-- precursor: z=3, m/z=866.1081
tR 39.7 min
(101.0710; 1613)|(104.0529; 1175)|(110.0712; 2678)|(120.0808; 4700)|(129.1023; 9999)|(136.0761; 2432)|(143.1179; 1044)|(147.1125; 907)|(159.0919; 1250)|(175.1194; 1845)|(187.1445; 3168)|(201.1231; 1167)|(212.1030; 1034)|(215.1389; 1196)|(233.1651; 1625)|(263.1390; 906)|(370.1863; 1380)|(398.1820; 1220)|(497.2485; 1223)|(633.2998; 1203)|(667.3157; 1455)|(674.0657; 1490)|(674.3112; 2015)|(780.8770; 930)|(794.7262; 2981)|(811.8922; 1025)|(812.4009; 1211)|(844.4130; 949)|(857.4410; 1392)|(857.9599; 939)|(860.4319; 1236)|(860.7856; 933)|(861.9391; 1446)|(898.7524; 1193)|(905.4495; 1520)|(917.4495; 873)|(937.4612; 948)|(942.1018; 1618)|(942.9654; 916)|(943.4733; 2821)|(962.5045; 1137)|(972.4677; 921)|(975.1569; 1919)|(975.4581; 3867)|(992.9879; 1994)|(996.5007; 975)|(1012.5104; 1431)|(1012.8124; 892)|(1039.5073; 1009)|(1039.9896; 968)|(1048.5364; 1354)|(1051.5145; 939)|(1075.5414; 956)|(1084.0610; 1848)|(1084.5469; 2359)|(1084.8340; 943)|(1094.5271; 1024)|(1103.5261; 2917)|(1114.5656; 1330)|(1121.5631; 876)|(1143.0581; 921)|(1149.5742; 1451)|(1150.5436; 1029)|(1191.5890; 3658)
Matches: {"TLPGGWVYVWGDEFN[+0.9840]GSRIDAKK": "possible, 60%"}
Precursor neutral mass: 2595.302 Da
Fragment ions: 147.1125 y1+ | 812.4009 y14++ | 861.9391 y15++ | 943.4733 y16++ | 992.9879 y17++ | 1114.5656 y19++ | 1143.0581 y20++ | 1191.5890 y21++ | 794.7262 y21+++ | 215.1389 b2+ | 129.1023 y1-H2O+ | 187.1445 a2+ | 860.4319 precursor-NH3+++ | 212.1030 internal PGG | 398.1820 internal PGGW | 120.0808 F immonium | 136.0761 Y immonium | 159.0919 W immonium

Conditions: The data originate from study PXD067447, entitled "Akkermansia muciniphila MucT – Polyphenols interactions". Species of origin: Akkermansia muciniphila ATCC BAA-835. The sample: strain: MucT (ATCC BAA-835); material: cells; medium: basal medium; treatment: vehicle control; time: 21 h. The peptides result from digestion with trypsin. How were the spectra acquired? On Orbitrap Exploris 480, using HCD.